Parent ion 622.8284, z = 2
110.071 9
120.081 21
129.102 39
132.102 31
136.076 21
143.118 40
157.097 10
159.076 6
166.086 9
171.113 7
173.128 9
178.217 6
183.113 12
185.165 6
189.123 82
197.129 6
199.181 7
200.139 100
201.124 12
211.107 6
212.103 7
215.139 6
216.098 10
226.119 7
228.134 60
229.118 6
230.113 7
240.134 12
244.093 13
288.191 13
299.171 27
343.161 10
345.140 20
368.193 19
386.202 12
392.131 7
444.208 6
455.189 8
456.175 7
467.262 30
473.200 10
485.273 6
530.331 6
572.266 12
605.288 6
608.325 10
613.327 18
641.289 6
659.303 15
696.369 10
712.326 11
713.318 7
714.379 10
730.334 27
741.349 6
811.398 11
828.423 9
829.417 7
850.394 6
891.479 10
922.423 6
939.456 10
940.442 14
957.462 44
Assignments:
129.102  internal VG-CO
132.102  y1
157.097  internal VG
159.076  internal AS
171.113  y2-H2O
189.123  y2
200.139  a2
201.124  internal EV-CO
211.107  b2-NH3
212.103  internal QT-H2O
216.098  internal TN
228.134  b2
229.118  internal EV
230.113  internal QT
244.093  internal NE
288.191  y3
299.171  b3
343.161  internal NEV
345.140  internal TNE
368.193  b4-H2O
386.202  b4
444.208  internal TNEV
467.262  b5-H2O
473.200  internal QTNE
485.273  b5
613.327  b6
696.369  b7-H2O
714.379  b7
811.398  b8-NH3
828.423  b8
939.456  b9-H2O
940.442  b9-NH3
957.462  b9
ID: NIASVQTNEVGL
Confidence: very high
Modified residues: none
Elemental formula: C52H89N15O20
Monoisotopic mass: 1243.6408 Da
Precursor mass error: +1.1 ppm
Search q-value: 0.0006
From protein: Carbamoyl-phosphate synthase [ammonia], mitochondrial (CPS1, P31327)
Residues whose order the peaks leave open: N1-I2

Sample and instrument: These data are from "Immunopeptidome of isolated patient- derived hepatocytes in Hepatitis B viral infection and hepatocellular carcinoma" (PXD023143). The sample comes from Homo sapiens. HLA-I immunoprecipitation from isolated hepatocytes; peptides eluted with 0.15% TFA, 10 kDa filtered, C18/HLB desalted; nanoLC (50 cm C18, 2 h gradient) on Orbitrap Fusion Lumos, positive mode, DDA with HCD fragmentation. Conditions of this sample: extract: HLA-I bound peptides (immunoprecipitation). Enzyme field: none; sample not digested. Fragmentation: HCD; instrument: Orbitrap Fusion Lumos.